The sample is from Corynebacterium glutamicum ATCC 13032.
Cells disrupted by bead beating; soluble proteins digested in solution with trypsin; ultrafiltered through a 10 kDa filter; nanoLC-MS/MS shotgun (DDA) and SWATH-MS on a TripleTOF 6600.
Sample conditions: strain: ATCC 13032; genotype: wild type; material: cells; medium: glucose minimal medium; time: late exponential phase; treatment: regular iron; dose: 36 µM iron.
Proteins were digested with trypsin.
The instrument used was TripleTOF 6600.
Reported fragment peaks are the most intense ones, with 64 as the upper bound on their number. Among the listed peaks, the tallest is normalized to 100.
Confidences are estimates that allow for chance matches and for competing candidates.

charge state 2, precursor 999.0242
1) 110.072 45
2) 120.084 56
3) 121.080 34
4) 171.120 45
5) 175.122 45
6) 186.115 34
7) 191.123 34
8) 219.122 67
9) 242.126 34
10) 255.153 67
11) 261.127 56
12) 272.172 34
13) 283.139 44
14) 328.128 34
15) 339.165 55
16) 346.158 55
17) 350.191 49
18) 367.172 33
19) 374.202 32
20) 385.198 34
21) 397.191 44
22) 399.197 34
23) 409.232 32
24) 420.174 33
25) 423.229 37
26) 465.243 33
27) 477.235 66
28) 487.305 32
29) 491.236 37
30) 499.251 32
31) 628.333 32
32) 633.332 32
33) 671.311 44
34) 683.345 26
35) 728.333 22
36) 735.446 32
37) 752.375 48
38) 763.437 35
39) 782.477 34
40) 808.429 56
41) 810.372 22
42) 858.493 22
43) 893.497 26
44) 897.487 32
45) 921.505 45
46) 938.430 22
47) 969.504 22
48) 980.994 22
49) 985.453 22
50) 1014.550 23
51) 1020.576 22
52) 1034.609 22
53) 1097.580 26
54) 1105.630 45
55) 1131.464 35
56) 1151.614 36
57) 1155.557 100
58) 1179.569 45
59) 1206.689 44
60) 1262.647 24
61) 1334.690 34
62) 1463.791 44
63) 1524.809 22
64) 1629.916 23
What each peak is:
y1 +R	175.122
y2 +P	272.172
y3 +H	409.232
y7	808.429
y9 +LL	1034.609
y10 +A	1105.630
y11 +T	1206.689
y13 +EQ	1463.791
immonium H	110.072
immonium F	120.084
Putative IDs:
1) AFVSEEQTALLNAITHPR, probable, 90%
Modifications: none
Calculated monoisotopic mass: 1996.0378 Da
Precursor mass error: -2.0 ppm
Share of listed intensity explained: 18%
Cleavages seen: 8 of 17
Protein match: Dephospho-CoA kinase (coaE, P58897)
Residues the ladder does not order: A1-E5, E6-Q7, N12-T15